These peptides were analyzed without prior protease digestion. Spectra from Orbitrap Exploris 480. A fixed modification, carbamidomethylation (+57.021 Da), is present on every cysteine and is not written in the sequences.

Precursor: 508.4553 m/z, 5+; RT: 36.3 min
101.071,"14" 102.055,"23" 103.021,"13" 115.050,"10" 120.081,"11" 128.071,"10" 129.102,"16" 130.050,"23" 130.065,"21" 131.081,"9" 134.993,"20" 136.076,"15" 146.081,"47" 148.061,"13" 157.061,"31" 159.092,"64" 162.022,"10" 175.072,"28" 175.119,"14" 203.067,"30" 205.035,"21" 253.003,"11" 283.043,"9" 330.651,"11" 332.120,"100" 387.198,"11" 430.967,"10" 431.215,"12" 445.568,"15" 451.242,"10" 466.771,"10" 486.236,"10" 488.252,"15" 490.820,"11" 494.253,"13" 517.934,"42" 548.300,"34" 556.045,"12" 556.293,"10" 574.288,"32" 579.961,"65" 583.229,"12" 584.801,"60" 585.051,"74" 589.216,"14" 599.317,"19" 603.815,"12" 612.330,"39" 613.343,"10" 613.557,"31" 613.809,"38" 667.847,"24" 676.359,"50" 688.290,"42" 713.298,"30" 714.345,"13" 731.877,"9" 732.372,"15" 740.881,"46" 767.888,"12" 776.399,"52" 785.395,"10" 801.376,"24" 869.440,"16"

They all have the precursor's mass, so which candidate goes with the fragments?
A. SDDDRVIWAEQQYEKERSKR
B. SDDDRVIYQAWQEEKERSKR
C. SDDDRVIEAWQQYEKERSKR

Answer: A

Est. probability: 99%
Fragment assignments: 101.07: Imm-Q, 102.06: Imm-E, 136.08: Imm-Y, 159.09: Imm-W, 175.07: a2, 175.12: y1, 203.07: b2, 451.24: y10³⁺, 466.77: y7²⁺, 494.25: y11³⁺, 517.93: y12³⁺, 548.30: y8²⁺, 579.96: y13³⁺, 603.82: y9-NH3²⁺, 612.33: y9²⁺, 667.85: y10-NH3²⁺, 676.36: y10²⁺, 688.29: b6, 731.88: y11-H2O²⁺, 732.37: y11-NH3²⁺, 740.88: y11²⁺, 767.89: y12-NH3²⁺, 776.40: y12²⁺, 801.38: b7, 869.44: y13²⁺